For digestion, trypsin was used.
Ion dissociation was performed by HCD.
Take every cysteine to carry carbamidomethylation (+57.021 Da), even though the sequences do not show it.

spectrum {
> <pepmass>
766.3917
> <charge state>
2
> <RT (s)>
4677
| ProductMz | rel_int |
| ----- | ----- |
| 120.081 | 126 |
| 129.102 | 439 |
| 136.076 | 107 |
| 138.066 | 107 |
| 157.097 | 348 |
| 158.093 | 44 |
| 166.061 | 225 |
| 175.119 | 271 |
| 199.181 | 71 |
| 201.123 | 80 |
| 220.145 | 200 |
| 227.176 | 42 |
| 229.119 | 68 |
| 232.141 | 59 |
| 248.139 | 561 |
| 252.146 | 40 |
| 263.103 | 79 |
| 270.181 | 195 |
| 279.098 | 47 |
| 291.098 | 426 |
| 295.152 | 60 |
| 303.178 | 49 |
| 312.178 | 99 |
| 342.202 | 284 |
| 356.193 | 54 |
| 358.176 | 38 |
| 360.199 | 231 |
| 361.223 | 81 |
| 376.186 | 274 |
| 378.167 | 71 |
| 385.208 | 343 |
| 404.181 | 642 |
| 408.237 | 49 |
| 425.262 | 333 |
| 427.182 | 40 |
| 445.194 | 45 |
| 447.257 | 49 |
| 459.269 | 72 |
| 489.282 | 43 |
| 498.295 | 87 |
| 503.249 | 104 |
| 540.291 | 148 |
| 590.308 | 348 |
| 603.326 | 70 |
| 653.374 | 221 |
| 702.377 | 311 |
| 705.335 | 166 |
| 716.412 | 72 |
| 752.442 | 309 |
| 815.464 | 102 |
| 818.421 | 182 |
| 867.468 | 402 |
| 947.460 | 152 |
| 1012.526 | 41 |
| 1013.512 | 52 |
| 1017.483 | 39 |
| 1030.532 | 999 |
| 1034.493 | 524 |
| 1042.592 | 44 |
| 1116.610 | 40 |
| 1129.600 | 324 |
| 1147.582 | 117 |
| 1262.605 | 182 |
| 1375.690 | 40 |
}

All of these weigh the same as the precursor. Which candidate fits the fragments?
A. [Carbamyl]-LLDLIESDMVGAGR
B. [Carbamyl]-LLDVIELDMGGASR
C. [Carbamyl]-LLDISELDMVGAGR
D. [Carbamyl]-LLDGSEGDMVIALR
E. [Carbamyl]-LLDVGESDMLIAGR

C ([Carbamyl]-LLDISELDMVGAGR). Ion types: b and y; matched: 15 for A, 7 for B, 17 for C, 7 for D and 9 for E.

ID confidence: confident, 99%
Peak labels:
m/z 129.102: a1
m/z 157.097: b1
m/z 158.093: y1-17
m/z 175.119: y1
m/z 232.141: y2
m/z 270.181: b2
m/z 303.178: y3
m/z 342.202: int. LDI
m/z 360.199: y4
m/z 385.208: b3
m/z 445.194: int. DISE
m/z 459.269: y5
m/z 498.295: b4
m/z 590.308: y6
m/z 705.335: y7
m/z 818.421: y8
m/z 947.460: y9
m/z 1034.493: y10
m/z 1147.582: y11
m/z 1262.605: y12
m/z 1375.690: y13